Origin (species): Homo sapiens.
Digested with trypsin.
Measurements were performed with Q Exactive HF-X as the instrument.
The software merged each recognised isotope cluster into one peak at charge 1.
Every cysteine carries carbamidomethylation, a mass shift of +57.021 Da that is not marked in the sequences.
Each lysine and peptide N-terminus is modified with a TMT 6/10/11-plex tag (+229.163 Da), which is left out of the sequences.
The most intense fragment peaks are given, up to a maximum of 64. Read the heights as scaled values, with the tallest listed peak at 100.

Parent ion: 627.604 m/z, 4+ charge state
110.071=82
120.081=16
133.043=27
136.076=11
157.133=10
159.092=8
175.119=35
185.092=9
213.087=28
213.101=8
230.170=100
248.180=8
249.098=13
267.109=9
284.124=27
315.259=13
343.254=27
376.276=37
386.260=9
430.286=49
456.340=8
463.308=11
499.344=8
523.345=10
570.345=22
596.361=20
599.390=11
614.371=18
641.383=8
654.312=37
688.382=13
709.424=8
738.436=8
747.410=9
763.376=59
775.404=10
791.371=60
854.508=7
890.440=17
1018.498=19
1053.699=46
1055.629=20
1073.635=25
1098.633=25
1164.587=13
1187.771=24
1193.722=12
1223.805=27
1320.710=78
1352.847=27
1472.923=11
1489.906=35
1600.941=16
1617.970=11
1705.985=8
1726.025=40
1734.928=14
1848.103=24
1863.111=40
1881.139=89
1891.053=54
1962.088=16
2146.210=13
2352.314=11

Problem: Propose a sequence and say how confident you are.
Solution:
#1 YTCHVQHEGLPKPLTLR	99%

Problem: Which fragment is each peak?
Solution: H immonium = 110.07, C(cam) immonium = 133.04, Y immonium = 136.08, y1 = 175.12, tag ion = 230.17, y5 = 599.39, b3 = 654.31, a4 = 763.38, b4 = 791.37, b5 = 890.44, b6 = 1018.50, y7 = 1053.70, y9 = 1223.81, y10 = 1352.85, y11 = 1489.91, y12-NH3 = 1600.94, y12 = 1617.97

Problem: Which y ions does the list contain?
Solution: y1, y5, y7, y9, y10, y11 and y12.

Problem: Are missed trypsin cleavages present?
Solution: Zero.

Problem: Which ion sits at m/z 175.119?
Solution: The peak at m/z 175.119 comes from y1, that is, the last residue (R), charge 1+.

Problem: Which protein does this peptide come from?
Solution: HLA class I histocompatibility antigen, A alpha chain (HLA-A, P04439), residues 281 to 297 (shared; other genes: 1).